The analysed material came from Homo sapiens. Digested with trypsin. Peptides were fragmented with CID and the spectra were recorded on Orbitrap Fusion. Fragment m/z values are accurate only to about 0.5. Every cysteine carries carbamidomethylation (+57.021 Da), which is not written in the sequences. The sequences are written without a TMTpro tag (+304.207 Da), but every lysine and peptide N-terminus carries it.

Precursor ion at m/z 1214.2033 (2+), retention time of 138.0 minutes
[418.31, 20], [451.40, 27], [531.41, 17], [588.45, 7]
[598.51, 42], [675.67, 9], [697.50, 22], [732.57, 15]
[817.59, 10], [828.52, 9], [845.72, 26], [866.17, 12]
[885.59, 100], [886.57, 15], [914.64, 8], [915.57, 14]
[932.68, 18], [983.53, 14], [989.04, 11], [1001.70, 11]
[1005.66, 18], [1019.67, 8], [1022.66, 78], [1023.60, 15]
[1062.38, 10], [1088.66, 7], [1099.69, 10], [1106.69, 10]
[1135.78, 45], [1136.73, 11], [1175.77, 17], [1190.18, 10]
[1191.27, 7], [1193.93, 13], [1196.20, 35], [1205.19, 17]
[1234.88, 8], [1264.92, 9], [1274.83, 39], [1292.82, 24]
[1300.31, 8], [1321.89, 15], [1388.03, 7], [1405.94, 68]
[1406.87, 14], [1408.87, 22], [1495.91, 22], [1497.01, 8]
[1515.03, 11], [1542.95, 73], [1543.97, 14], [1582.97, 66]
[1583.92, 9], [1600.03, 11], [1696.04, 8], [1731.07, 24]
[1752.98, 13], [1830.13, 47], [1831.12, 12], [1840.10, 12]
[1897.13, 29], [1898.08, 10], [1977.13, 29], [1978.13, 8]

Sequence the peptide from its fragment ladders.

In neutral form, the 2+ precursor at m/z 1214.2033 has a mass of 2426.392 Da.

The y series goes from the C-terminus, and its starting value is water plus a proton (19.018):
y1 451.40: +432.38 = K(+304.21)
y2 598.51: +147.11 = F
y3 697.50: +98.99 = V
y4 828.52: +131.02 = M
y5 885.59: +57.07 = G
y6 1022.66: +137.07 = H
y7 1135.78: +113.12 = L/I
y8 1234.88: +99.10 = V
y9 1321.89: +87.01 = S
y10 1408.87: +86.98 = S
y11 1495.91: +87.04 = S
y12 1582.97: +87.06 = S
y13 1696.04: +113.07 = L/I
y14 1752.98: +56.94 = G
y15 1840.10: +87.12 = S
y16 1897.13: +57.03 = G
From: last y ion; to: whole peptide (MH+); difference: 530.27 = a gap consistent with E + P, or L/I + L/I, after taking off the terminal +304.21

From a start of one proton (1.007), the b ions read from the N-terminal end:
b1 418.31: +417.30 = L/I with the terminal +304.21
b2 531.41: +113.10 = L/I
b3 588.45: +57.04 = G
b5 732.57: +144.12 = a gap consistent with G + S
b6 845.72: +113.15 = L/I
b7 932.68: +86.96 = S
b8 1019.67: +86.99 = S
b9 1106.69: +87.02 = S
b? 1292.82: +186.13 = a gap consistent with W, or A + D, or E + G, or S + V
b? 1405.94: +113.12 = L/I
b? 1542.95: +137.01 = H
b? 1600.03: +57.08 = G
b? 1731.07: +131.04 = M
b? 1830.13: +99.06 = V
b? 1977.13: +147.00 = F
The whole peptide (MH+ - H2O) lies 432.26 above the last b ion, matching K(+304.21)

Peptide matched to the spectrum: ILGSGISSSSVLHGMVFK, computed mass 2426.385 Da. The masses do not tell L from I, so that choice is not read from the ladders.

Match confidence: 0.99
Marked peaks:
- 418.31: b(1)
- 451.40: y(1)
- 531.41: b(2)
- 588.45: b(3)
- 598.51: y(2)
- 697.50: y(3)
- 732.57: b(5)
- 817.59: a(6)
- 828.52: y(4)
- 845.72: b(6)
- 866.17: b(15)++
- 885.59: y(5)
- 886.57: y(5) iso1
- 914.64: b(7)-H2O
- 915.57: b(16)++ or b(7)-NH3
- 932.68: b(7)
- 1001.70: b(8)-H2O
- 1005.66: y(6)-NH3 or y(17)++
- 1019.67: b(8)
- 1022.66: y(6)
- 1023.60: y(6) iso1
- 1088.66: b(9)-H2O
- 1106.69: b(9)
- 1135.78: y(7)
- 1136.73: y(7) iso1
- 1175.77: b(10)-H2O
- 1205.19: p-H2O++
- 1234.88: y(8)
- 1274.83: b(11)-H2O
- 1292.82: b(11)
- 1321.89: y(9)
- 1388.03: b(12)-H2O
- 1405.94: b(12)
- 1406.87: b(12) iso1
- 1408.87: y(10)
- 1495.91: y(11)
- 1497.01: y(11) iso1
- 1542.95: b(13)
- 1543.97: b(13) iso1
- 1582.97: y(12)
- 1583.92: y(12) iso1
- 1600.03: b(14)
- 1696.04: y(13)
- 1731.07: b(15)
- 1752.98: y(14)
- 1830.13: b(16)
- 1831.12: b(16) iso1
- 1840.10: y(15)
- 1897.13: y(16)
- 1898.08: y(16) iso1
- 1977.13: b(17)
- 1978.13: b(17) iso1